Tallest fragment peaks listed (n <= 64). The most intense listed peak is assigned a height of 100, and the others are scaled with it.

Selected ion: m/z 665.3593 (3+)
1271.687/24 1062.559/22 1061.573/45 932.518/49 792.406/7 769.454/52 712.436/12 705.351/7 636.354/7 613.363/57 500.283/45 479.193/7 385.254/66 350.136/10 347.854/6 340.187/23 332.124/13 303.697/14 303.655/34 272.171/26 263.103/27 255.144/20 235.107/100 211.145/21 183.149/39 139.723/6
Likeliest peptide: DFSFLLPIEYGVLDLPR (secure, 99%)
Mods: none | Chemical formula: C96H144N20O26 | Monoisotopic mass: 1993.0561 Da | Mass error: +0.0 ppm | Intensity explained: 91% | Backbone bonds with an ion: 11 of 16 | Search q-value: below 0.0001 | Species: Streptococcus mutans | Observed mass: 1993.056 Da
Annotation:
mz,ion
183.15,LP-CO internal
211.15,LP internal
235.11,a2
255.14,y2-NH3
263.10,b2
272.17,y2
332.12,b3-H2O
340.19,PIE internal
350.14,b3
385.25,y3
479.19,b4-H2O
500.28,y4
613.36,y5
636.35,y11^2
705.35,b6-H2O
712.44,y6
769.45,y7
932.52,y8
1061.57,y9
1062.56,b9
1271.69,y11

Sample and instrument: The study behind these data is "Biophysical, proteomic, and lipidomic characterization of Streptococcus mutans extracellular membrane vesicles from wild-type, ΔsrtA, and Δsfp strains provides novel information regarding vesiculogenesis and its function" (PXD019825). The sample analysed here came from Streptococcus mutans serotype C. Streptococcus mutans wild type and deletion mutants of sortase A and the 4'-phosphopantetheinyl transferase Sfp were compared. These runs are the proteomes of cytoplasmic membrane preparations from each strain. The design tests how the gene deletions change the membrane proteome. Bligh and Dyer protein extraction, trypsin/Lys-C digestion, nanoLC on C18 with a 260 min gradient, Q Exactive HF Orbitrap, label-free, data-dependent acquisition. Sample conditions: material: cytoplasmic membrane; medium: Terleckyj defined medium; genotype: wild type. The peptides result from digestion with trypsin. Source instrument: Q Exactive HF.